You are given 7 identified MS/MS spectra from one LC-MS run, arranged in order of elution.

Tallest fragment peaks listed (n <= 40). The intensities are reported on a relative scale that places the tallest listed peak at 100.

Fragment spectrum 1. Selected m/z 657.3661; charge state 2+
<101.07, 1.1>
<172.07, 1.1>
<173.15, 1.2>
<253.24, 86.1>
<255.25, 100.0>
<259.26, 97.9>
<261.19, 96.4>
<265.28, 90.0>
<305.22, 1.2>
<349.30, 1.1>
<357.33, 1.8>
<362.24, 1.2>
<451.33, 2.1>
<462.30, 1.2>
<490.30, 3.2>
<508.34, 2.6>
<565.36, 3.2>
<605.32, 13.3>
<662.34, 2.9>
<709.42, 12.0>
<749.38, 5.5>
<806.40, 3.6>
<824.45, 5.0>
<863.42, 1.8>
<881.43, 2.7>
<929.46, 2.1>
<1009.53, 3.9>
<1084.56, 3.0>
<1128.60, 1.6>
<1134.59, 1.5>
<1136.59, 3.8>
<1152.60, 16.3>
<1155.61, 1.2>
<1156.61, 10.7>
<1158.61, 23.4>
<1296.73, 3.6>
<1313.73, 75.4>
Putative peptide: [TMTpro]-GQDGSGGK[TMTpro] - 0.90
Molecular formula: C42[13C]14H94N12[15N]4O19; Explained intensity: 20%; Order taken from the database: none
Assigned peaks:
ion	m/z
intact tag	305.22
b1	362.24
y1	451.33
a2	462.30
b2	490.30
y2	508.34
y3	565.36
b3	605.32
b4	662.34
y5	709.42
b5	749.38
b6	806.40
y6	824.45
b7	863.42
precursor	1313.73

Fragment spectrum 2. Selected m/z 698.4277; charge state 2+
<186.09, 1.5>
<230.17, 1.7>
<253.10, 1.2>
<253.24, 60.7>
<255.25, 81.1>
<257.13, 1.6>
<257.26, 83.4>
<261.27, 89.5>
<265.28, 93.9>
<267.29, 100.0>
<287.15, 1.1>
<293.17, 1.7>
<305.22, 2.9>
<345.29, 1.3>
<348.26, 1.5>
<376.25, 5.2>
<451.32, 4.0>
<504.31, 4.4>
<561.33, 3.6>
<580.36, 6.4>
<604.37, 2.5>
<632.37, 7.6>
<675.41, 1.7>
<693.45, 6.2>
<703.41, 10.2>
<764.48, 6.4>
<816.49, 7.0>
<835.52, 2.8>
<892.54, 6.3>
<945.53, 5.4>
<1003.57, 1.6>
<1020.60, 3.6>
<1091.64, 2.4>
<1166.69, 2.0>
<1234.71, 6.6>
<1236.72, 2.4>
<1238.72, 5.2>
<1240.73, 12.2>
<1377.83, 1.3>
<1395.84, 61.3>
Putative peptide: [TMTpro]-AQGAALEK[TMTpro] - 0.90
Molecular formula: C49[13C]14H108N12[15N]4O18; Explained intensity: 22%; Order taken from the database: none
Assigned peaks:
ion	m/z
intact tag	305.22
a1	348.26
b1	376.25
y1	451.32
b2	504.31
b3	561.33
y2	580.36
a4	604.37
b4	632.37
a5	675.41
y3	693.45
b5	703.41
y4	764.48
b6	816.49
y5	835.52
y6	892.54
b7	945.53
y7-NH3	1003.57
y7	1020.60
precursor	1395.84

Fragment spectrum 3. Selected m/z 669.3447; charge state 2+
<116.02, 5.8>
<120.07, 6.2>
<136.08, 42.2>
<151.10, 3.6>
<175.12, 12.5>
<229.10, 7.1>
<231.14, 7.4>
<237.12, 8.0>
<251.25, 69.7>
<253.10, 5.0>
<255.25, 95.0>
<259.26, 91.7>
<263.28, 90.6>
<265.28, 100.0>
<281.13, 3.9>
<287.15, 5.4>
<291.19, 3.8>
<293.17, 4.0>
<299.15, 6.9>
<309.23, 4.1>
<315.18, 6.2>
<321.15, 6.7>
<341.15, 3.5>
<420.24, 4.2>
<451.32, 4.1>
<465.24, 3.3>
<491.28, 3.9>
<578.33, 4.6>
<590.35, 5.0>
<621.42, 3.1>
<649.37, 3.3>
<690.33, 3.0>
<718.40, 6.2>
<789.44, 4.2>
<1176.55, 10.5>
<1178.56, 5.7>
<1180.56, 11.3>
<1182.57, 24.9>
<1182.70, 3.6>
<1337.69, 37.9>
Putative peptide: [TMTpro]-C[Carbamidomethyl]IASTYYR - 0.90
Molecular formula: C53[13C]7H93N13[15N]2O17S; Explained intensity: 16%; Order taken from the database: S4-Y7
Assigned peaks:
ion	m/z
imm(Y)	136.08
y1	175.12
y2-NH3	321.15
b1	465.24
b2	578.33
b3	649.37
b4-H2O	718.40
precursor	1337.69

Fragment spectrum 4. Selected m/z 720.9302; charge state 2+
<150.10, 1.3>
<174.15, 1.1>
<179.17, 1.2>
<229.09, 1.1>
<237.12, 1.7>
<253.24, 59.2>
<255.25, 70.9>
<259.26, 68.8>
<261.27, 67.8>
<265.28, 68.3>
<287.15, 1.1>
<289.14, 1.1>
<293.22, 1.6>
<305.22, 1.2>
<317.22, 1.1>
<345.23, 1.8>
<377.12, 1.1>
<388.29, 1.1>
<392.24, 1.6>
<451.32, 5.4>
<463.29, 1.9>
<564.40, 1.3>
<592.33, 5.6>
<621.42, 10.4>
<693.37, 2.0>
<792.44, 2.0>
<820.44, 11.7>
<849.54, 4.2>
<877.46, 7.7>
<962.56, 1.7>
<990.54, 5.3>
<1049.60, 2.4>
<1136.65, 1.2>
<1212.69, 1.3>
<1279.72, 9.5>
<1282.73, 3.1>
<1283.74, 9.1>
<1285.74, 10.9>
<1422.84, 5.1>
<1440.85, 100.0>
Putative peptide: [TMTpro]-SAEEVGIK[TMTpro] - 0.90
Molecular formula: C51[13C]14H111N11[15N]4O20; Explained intensity: 28%; Order taken from the database: A2-E3, E4-V5
Assigned peaks:
ion	m/z
intact tag	305.22
b1	392.24
y1	451.32
y2	564.40
b3	592.33
y3	621.42
a5	792.44
b5	820.44
y5	849.54
b6	877.46
b7	990.54
precursor	1440.85

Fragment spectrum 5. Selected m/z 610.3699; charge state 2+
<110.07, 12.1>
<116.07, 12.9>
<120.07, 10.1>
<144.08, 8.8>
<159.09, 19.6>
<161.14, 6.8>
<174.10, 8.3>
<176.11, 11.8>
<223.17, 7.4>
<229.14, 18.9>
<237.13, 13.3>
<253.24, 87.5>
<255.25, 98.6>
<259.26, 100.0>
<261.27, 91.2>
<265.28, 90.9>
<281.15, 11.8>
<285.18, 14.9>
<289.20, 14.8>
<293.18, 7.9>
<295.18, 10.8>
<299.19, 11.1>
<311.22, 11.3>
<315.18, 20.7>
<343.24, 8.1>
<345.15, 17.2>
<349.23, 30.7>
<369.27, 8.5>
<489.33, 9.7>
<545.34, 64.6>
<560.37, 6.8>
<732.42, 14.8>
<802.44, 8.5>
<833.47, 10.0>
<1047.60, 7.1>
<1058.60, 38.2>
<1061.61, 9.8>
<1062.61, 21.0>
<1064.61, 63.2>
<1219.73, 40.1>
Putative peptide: [TMTpro]-LAADGTVLR - 0.90
Molecular formula: C47[13C]7H95N13[15N]2O16; Explained intensity: 15%; Order taken from the database: V7-R9
Assigned peaks:
ion	m/z
b2	489.33
y5	545.34
b3	560.37
b5	732.42
y8	802.44
b6	833.47
precursor	1219.73

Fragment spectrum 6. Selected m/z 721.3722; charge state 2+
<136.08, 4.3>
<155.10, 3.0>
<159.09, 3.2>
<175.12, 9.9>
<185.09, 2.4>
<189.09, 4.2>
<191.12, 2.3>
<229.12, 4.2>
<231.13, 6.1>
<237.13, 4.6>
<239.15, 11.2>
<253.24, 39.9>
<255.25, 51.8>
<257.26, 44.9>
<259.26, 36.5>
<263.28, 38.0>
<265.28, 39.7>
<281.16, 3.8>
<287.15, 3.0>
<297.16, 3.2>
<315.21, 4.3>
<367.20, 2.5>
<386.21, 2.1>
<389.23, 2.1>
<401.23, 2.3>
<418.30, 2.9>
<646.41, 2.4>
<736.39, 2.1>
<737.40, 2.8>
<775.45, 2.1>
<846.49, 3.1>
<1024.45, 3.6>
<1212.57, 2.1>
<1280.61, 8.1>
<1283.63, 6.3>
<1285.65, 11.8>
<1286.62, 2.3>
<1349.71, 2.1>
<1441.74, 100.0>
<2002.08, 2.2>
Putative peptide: [TMTpro]-LVEEAFNC[Carbamidomethyl]R - 0.90
Molecular formula: C56[13C]7H101N15[15N]2O19S; Explained intensity: 26%; Order taken from the database: V2-E3, F6-C8
Assigned peaks:
ion	m/z
y1	175.12
b1	418.30
b3	646.41
b4	775.45
b5	846.49
y8	1024.45
precursor	1441.74

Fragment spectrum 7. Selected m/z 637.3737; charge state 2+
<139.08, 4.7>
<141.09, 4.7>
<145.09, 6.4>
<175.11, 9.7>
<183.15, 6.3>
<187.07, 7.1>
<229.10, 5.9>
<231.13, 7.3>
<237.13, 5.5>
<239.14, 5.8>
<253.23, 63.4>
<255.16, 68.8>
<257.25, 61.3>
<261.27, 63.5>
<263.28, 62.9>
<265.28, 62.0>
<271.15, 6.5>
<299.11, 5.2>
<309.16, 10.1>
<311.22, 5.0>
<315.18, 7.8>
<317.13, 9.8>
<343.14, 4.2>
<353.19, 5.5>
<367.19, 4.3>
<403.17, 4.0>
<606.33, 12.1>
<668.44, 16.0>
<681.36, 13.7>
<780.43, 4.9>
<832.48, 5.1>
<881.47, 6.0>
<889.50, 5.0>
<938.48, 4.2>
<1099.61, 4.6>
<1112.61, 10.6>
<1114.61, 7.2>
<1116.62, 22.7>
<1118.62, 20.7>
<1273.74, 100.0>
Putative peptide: [TMTpro]-GEDILGPLR - 0.90
Molecular formula: C50[13C]7H97N13[15N]2O17; Explained intensity: 18%; Order taken from the database: G1-D3, P7-L8
Assigned peaks:
ion	m/z
y6	668.44
b5	832.48
b6	889.50
b8	1099.61
precursor	1273.74

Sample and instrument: This one is from Cricetulus griseus. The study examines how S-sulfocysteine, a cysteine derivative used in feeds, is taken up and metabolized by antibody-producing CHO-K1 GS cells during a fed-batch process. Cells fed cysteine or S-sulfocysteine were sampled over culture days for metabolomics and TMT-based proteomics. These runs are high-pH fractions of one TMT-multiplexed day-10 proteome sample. Sample conditions: run type: fraction series; strain: CHO-K1 GS; material: cells; extract: tryptic peptides, high pH reversed-phase fraction; fraction: fraction 2. For digestion, trypsin was used. The spectra were recorded on timsTOF Pro.